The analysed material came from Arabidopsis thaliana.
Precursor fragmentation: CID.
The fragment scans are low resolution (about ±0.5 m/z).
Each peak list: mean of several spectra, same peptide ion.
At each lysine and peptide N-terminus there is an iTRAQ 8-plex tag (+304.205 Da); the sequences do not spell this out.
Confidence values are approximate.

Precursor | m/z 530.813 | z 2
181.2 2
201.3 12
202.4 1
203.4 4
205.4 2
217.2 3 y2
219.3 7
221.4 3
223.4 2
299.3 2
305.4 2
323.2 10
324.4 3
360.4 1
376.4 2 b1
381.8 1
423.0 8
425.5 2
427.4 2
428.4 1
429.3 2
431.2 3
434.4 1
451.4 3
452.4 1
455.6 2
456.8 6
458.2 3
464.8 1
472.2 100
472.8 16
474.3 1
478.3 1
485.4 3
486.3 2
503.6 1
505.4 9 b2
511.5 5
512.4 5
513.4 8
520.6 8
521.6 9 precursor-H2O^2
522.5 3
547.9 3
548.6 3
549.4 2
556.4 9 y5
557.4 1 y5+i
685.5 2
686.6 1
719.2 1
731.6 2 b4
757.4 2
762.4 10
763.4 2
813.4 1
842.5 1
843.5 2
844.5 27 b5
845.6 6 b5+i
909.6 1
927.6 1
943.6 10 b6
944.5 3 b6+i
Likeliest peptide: AEPELVV
Est. probability: 95%
Other possibilities: none close
Modified residues: only the fixed ones | Elemental formula: C41[13C]7H81N10[15N]O15 | Calculated monoisotopic mass: 1059.6119 Da | Matched intensity: 23% | Bonds covered: 5 of 6 | Protein: Uroporphyrinogen decarboxylase 1, chloroplastic (HEME1, Q93ZB6) | Species: Arabidopsis thaliana